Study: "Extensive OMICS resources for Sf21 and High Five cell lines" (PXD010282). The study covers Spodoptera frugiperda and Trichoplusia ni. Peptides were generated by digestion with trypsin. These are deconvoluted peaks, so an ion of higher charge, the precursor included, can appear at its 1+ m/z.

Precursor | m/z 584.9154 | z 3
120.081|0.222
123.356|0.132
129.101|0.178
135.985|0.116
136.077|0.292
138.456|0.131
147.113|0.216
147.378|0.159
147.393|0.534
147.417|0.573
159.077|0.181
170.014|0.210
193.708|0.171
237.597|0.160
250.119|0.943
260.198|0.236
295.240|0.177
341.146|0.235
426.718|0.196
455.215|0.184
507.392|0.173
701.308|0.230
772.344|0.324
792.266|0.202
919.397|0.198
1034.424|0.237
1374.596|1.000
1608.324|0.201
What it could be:
- NYTPNEDFAAC[+57.0215]EGHK - good
Mods: carbamidomethylation on C11
Error: +2.0 ppm
Share of listed intensity explained: 52%
Bond coverage: 6 of 14
Measured neutral mass: 1751.724 Da
Annotation:
120.081|0.222 = immonium F
123.356|0.132 = ?
129.101|0.178 = y1-H2O
135.985|0.116 = ?
136.077|0.292 = immonium Y
138.456|0.131 = ?
147.113|0.216 = y1
147.378|0.159 = ?
147.393|0.534 = ?
147.417|0.573 = ?
159.077|0.181 = ?
170.014|0.210 = ?
193.708|0.171 = ?
237.597|0.160 = ?
250.119|0.943 = a2
260.198|0.236 = ?
295.240|0.177 = ?
341.146|0.235 = internal PNE
426.718|0.196 = ?
455.215|0.184 = ?
507.392|0.173 = ?
701.308|0.230 = y6
772.344|0.324 = y7
792.266|0.202 = ?
919.397|0.198 = y8
1034.424|0.237 = y9
1374.596|1.000 = y12
1608.324|0.201 = ?